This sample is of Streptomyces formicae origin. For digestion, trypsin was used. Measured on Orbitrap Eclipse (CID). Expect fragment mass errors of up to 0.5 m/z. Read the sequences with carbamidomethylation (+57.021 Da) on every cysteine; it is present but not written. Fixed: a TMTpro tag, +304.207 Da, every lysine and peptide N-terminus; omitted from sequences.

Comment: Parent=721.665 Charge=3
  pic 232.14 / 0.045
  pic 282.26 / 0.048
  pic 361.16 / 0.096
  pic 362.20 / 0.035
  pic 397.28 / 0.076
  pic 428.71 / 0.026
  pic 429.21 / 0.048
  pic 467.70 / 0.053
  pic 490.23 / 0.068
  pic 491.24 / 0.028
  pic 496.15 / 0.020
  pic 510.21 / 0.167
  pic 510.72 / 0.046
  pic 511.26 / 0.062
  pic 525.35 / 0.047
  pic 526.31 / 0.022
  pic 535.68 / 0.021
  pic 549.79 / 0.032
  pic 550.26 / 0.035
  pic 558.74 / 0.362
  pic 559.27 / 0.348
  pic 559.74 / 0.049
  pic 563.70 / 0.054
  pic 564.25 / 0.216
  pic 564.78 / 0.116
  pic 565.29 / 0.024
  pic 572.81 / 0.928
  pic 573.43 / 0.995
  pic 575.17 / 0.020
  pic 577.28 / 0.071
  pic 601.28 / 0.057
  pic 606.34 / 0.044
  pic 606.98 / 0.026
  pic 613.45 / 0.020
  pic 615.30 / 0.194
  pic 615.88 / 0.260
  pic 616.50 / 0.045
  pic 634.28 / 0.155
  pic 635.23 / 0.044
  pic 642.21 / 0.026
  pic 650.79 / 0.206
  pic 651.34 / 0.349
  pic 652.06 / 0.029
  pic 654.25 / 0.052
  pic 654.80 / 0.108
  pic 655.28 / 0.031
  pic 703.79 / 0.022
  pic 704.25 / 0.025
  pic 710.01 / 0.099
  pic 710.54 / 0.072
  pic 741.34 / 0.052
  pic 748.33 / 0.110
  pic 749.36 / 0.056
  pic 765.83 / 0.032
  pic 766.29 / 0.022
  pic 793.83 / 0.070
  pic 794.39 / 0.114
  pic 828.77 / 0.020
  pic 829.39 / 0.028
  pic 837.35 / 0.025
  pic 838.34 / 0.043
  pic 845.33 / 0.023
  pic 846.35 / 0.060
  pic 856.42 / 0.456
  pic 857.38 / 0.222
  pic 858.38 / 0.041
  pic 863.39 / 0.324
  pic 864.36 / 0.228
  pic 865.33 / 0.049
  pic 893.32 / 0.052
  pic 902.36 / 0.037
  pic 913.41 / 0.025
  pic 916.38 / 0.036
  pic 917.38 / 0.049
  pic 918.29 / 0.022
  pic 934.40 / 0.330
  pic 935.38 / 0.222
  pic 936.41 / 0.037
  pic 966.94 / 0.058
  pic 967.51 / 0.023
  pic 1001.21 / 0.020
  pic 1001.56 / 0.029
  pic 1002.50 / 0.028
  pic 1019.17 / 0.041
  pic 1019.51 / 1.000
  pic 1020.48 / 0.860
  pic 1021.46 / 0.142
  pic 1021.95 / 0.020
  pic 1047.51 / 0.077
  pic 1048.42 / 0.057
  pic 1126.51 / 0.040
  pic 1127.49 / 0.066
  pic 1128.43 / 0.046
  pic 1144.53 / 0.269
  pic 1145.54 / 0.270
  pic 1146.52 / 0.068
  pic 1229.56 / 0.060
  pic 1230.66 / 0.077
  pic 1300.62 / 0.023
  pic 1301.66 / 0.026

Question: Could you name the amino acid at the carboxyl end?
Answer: R = arginine.

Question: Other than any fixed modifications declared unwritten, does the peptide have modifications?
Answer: Modifications to report: none.

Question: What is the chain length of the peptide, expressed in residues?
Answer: Residues: 17.

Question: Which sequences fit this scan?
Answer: GYSEDYPIADNGSEEGR
Probability correct: 99%

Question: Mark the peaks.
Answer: 232.14 y2+, 361.16 y3+, 490.23 y4+, 577.28 y5+, 634.28 y6+, 748.33 y7+, 863.39 y8+, 934.40 y9+, 467.70 y9++, 1047.51 y10+, 1144.53 y11+, 572.81 y11++, 525.35 b2+, 741.34 b4+, 856.42 b5+, 1019.51 b6+, 510.21 b6++, 558.74 b7++, 1229.56 b8+, 615.30 b8++, 1300.62 b9+, 650.79 b9++, 837.35 b13++, 564.25 y11-NH3++ or y11-H2O++, 491.24 y4+ isotope, 526.31 b2+ isotope, 635.23 y6+ isotope, 749.36 y7+ isotope, 857.38 b5+ isotope, 864.36 y8+ isotope, 935.38 y9+ isotope, 1048.42 y10+ isotope

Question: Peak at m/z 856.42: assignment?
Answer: That's b5+ at m/z 856.42, in other words the first 5 residues (GYSED), charge 1+.

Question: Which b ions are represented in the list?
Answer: b2, b4, b5, b6, b7, b8, b9 and b13.

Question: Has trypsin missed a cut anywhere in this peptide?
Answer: No site was missed.

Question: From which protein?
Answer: OmpA-like domain-containing protein (KY5_5146, A0A291QFB2), residues 176 to 192.